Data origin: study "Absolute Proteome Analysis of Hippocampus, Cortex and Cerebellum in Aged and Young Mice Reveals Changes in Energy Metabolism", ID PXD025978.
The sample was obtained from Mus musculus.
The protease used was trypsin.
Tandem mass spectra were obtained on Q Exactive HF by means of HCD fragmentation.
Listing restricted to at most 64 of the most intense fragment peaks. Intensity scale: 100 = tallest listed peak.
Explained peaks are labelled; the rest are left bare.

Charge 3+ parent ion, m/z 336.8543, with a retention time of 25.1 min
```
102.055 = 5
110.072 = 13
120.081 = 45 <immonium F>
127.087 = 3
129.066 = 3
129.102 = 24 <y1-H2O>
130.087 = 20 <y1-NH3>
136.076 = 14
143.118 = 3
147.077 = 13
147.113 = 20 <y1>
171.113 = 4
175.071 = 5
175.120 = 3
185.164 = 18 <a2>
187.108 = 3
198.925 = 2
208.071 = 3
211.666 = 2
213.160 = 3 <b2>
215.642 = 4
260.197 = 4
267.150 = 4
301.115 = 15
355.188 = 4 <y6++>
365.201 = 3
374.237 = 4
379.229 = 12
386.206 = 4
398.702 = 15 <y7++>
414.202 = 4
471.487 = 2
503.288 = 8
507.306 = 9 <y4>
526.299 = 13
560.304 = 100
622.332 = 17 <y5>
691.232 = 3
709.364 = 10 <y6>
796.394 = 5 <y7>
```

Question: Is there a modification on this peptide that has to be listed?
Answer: Nope.

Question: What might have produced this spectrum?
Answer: LVSSDGRFK (0.99)

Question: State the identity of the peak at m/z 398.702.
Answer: m/z 398.702 = y7++; the last 7 residues (SSDGRFK), charge 2+.

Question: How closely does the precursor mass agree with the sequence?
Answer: +1.1 ppm, based on a calculated m/z of 336.8539.

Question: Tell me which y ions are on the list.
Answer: y1, y4, y5, y6 and y7.

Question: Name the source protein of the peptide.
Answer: Ras-specific guanine nucleotide-releasing factor 1 (Rasgrf1, P27671), residues 1154 to 1162 (other genes whose proteins hold it: 1).